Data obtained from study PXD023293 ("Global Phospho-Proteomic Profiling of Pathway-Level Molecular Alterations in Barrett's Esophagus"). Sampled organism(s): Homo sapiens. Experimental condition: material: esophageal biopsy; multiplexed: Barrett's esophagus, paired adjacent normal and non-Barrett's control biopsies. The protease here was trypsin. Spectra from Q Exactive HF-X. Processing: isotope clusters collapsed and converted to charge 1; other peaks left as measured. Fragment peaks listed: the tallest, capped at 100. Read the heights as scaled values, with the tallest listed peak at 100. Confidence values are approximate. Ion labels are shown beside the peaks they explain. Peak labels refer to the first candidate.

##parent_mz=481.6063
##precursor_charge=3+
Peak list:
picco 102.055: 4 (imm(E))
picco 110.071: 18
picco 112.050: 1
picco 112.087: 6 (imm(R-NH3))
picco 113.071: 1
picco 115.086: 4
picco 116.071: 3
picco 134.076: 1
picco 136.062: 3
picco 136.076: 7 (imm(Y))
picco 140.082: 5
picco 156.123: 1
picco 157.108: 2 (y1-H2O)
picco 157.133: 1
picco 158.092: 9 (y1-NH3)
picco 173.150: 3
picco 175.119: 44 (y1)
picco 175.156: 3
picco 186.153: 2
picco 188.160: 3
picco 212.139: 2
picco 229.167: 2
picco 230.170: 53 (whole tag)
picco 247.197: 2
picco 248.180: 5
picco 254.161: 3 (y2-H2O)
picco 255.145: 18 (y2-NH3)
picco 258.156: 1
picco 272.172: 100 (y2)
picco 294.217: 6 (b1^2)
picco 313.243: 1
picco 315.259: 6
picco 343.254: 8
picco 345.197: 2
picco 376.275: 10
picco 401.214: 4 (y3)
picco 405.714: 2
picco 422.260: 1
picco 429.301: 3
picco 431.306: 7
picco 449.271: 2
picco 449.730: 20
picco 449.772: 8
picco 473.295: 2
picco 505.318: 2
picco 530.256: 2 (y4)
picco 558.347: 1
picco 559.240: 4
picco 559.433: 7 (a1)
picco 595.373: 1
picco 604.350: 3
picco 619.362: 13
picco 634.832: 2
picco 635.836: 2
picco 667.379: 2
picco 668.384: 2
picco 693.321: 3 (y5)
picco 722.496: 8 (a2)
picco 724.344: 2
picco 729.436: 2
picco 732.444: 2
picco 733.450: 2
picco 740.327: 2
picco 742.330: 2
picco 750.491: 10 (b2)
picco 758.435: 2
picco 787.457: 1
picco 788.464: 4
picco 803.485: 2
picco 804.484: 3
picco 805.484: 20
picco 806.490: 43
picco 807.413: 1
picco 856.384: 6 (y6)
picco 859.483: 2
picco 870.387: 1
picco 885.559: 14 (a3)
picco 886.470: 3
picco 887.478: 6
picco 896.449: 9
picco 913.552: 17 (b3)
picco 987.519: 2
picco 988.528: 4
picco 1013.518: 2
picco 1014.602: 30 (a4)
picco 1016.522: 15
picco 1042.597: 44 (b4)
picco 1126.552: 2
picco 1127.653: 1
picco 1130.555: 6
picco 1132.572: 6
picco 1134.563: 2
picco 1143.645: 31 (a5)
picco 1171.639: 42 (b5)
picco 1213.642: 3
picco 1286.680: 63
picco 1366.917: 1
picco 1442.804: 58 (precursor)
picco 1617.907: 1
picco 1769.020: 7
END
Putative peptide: (tmt)-K(tmt)YYEEPR, probability 99%
Elemental formula: C61[13C]8H105N13[15N]2O18 | Monoisotopic mass: 1441.7971 Da | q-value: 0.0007 | Order taken from the database: none